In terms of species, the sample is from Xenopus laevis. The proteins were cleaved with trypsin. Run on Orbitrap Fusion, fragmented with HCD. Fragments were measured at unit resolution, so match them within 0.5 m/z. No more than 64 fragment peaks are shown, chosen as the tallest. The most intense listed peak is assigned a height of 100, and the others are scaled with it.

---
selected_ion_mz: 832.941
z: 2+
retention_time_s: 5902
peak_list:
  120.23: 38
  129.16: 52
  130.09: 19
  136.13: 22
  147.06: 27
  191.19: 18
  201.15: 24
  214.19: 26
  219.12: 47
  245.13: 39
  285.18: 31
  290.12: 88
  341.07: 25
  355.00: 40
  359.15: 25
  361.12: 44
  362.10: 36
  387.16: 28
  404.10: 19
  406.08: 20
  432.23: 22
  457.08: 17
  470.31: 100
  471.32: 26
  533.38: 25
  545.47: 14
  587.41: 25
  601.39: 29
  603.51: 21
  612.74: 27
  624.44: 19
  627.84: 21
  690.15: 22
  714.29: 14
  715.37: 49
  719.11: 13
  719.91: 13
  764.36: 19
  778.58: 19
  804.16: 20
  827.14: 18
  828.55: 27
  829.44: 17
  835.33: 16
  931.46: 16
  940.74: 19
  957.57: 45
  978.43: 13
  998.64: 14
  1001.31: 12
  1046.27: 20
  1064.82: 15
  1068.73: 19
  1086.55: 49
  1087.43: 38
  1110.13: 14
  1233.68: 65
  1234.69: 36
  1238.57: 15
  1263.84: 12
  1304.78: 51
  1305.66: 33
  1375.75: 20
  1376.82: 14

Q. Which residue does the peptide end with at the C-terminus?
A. K, that is, lysine.

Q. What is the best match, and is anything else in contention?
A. AAFAAFEEINMPLLK
Match confidence: 99%
Runners-up: -

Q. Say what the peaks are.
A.
- 147.06: y1
- 470.31: y4
- 601.39: y5
- 715.37: y6
- 828.55: y7
- 957.57: y8
- 1086.55: y9
- 1233.68: y10
- 1304.78: y11
- 1375.75: y12
- 290.12: b3
- 361.12: b4
- 432.23: b5
- 129.16: y1-H2O
- 120.23: imm. F
- 471.32: y4 isotope
- 829.44: y7 isotope
- 1087.43: y9 isotope
- 1234.69: y10 isotope
- 1305.66: y11 isotope
- 1376.82: y12 isotope

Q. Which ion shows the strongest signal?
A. mz=470.31; ion=y4; description=the last 4 residues (PLLK), charge 1+